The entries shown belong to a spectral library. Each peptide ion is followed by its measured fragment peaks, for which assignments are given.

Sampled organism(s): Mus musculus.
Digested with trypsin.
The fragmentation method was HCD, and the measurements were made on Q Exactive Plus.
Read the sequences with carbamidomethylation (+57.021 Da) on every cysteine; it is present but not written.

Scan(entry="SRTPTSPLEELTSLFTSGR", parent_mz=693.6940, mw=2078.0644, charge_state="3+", mzs=[147.113, 164.915, 175.119, 183.149, 199.106, 201.123, 209.091, 211.144, 227.101, 241.083, 259.092, 302.623, 319.171, 340.184, 420.221, 471.285, 488.320, 549.275, 564.350, 567.287, 603.243, 630.320, 679.377, 680.370, 712.359, 732.408, 767.400, 768.180, 792.457, 810.475, 812.471, 840.457, 868.448, 969.496, 978.534, 981.535, 1055.200, 1098.538, 1110.563, 1141.607], intensities=[10, 7, 17, 11, 7, 16, 10, 13, 13, 7, 8, 8, 10, 14, 33, 8, 8, 8, 15, 100, 8, 38, 15, 42, 10, 9, 74, 8, 36, 9, 9, 32, 83, 15, 32, 16, 8, 51, 9, 16], ann=["", "", "y1", "internal-PL-CO", "internal-TP", "internal-SL", "", "internal-PL", "", "internal-EE-H2O", "internal-EE", "", "y3", "internal-PLE", "y4", "", "", "y5-H2O", "", "y5", "", "b6", "", "y6", "", "", "y7", "", "", "", "", "b8", "y8", "b9", "", "y9", "", "b10", "y10", ""])
Match probability: 0.99

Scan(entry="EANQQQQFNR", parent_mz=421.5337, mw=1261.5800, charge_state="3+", mzs=[101.071, 102.055, 110.072, 120.081, 123.989, 129.066, 129.102, 130.086, 141.066, 143.082, 147.113, 155.081, 159.076, 171.076, 175.119, 178.052, 183.077, 187.071, 210.025, 240.098, 243.109, 272.135, 289.162, 297.119, 329.187, 408.150, 416.263, 424.183, 425.180, 436.230, 452.177, 487.298, 543.252, 544.320, 547.261, 564.288, 602.333, 657.369, 675.319, 692.346], intensities=[8, 4, 4, 5, 5, 4, 16, 6, 4, 2, 11, 6, 6, 3, 10, 2, 5, 3, 100, 4, 2, 3, 8, 5, 20, 3, 3, 2, 3, 16, 2, 4, 3, 8, 4, 8, 4, 14, 3, 3], ann=["imm. Q", "a1", "", "imm. F", "", "", "", "", "", "", "", "", "", "", "y1", "", "b2-H2O", "", "", "", "", "y2-NH3", "y2", "b3-H2O", "", "", "", "", "b4-H2O", "y3", "", "", "", "", "y4-NH3", "y4", "", "", "y5-NH3", "y5"])
Match probability: 0.99

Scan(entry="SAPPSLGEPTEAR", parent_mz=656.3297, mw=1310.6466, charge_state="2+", mzs=[97.447, 101.071, 102.055, 110.071, 120.081, 126.055, 129.102, 130.086, 131.081, 136.076, 138.055, 147.113, 155.081, 159.077, 171.112, 173.092, 173.128, 175.119, 185.092, 187.144, 195.112, 199.107, 201.124, 215.139, 246.156, 282.145, 484.237, 528.769, 553.295, 573.298, 577.296, 581.292, 759.360, 872.439, 908.433, 959.470, 1015.511, 1052.500, 1053.496, 1056.535], intensities=[13, 4, 8, 12, 10, 10, 40, 4, 4, 21, 8, 9, 4, 10, 3, 3, 5, 18, 11, 17, 8, 5, 4, 5, 31, 4, 4, 19, 4, 25, 100, 8, 34, 11, 11, 22, 8, 3, 4, 55], ann=["", "", "imm. E", "", "", "", "", "", "a2", "", "", "", "", "b2", "internal-LG", "", "internal-SL-CO", "y1", "internal-PS", "", "internal-PP", "internal-PT", "internal-SL", "", "y2", "internal-PPS", "internal-PSLGE", "y10++", "b6", "y5", "y11++", "internal-PPSLGE", "y7", "y8", "", "y9", "", "", "", "y10"])
Match probability: 0.99

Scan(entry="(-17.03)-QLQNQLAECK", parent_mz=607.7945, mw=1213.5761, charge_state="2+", mzs=[84.045, 84.081, 86.097, 97.445, 101.071, 102.055, 104.053, 110.071, 120.081, 128.107, 129.066, 129.102, 130.086, 136.075, 147.112, 157.133, 173.128, 175.119, 186.087, 197.128, 201.123, 207.113, 226.118, 243.108, 258.144, 279.133, 307.142, 310.174, 353.182, 438.271, 439.273, 456.244, 474.252, 507.222, 595.281, 620.305, 779.359, 862.398, 942.468, 1013.454], intensities=[29, 36, 100, 11, 38, 14, 12, 34, 51, 10, 9, 52, 22, 35, 41, 8, 81, 15, 8, 13, 30, 13, 11, 9, 9, 12, 21, 7, 13, 8, 9, 10, 27, 18, 12, 10, 13, 7, 8, 14], ann=["a1", "imm. K-NH3", "imm. L/I", "", "imm. Q", "imm. E", "", "", "", "", "", "y1-H2O", "y1-NH3", "", "y1", "", "", "", "", "a2", "", "b2-H2O", "", "", "", "", "y2", "", "b3", "", "", "", "", "y4", "b5", "y5", "", "y7", "", ""])
Match probability: 0.99

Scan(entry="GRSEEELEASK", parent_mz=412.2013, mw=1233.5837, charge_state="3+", mzs=[86.097, 102.055, 110.072, 129.102, 130.050, 130.086, 136.076, 147.113, 169.097, 175.119, 185.165, 197.103, 197.128, 213.159, 214.131, 215.139, 216.134, 234.145, 241.081, 243.133, 301.161, 305.182, 341.218, 402.207, 416.214, 430.204, 434.224, 531.250, 539.304, 541.236, 547.308, 559.247, 610.342, 658.336, 660.292, 670.279, 676.348, 688.289, 709.410, 801.369], intensities=[100, 67, 15, 45, 18, 23, 8, 41, 6, 11, 34, 10, 9, 9, 9, 10, 6, 42, 9, 10, 6, 39, 8, 11, 32, 35, 45, 11, 7, 6, 35, 46, 55, 6, 18, 8, 8, 56, 12, 6], ann=["imm. L/I", "imm. E", "", "y1-H2O", "", "y1-NH3", "", "y1", "", "", "", "b2-NH3", "", "", "b2", "internal-EL-CO", "y2-H2O", "y2", "", "internal-EL", "b3", "y3", "", "a4", "y4-H2O", "b4", "y4", "a5", "", "b5-H2O", "y5", "b5", "", "y6-H2O", "a6", "b6-H2O", "y6", "b6", "", "b7"])
Match probability: 0.99

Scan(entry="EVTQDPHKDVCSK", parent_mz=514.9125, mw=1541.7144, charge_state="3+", mzs=[110.072, 119.082, 129.103, 130.087, 138.091, 143.118, 147.113, 171.113, 175.119, 183.113, 201.124, 204.135, 211.108, 229.118, 230.114, 234.144, 235.119, 242.150, 244.093, 261.157, 312.156, 328.115, 345.141, 394.175, 437.216, 453.295, 464.757, 471.293, 480.260, 485.743, 493.245, 497.284, 598.773, 608.272, 657.812, 728.431, 736.366, 857.474, 873.423, 970.480], intensities=[6, 5, 19, 5, 4, 7, 9, 8, 8, 36, 26, 5, 7, 4, 9, 8, 11, 11, 4, 6, 7, 4, 10, 7, 10, 11, 4, 8, 6, 25, 9, 100, 5, 10, 12, 4, 16, 4, 5, 11], ann=["imm. H", "", "y1-H2O", "y1-NH3", "", "", "y1", "", "", "", "a2", "", "b2-H2O", "b2", "", "y2", "", "", "", "", "b3-H2O", "", "internal-TQD", "y3", "y7++", "", "", "", "internal-HKDV", "y8++", "y4", "", "y10-NH3++", "y5", "y11++", "", "y6", "", "y7", "y8"])
Match probability: 0.99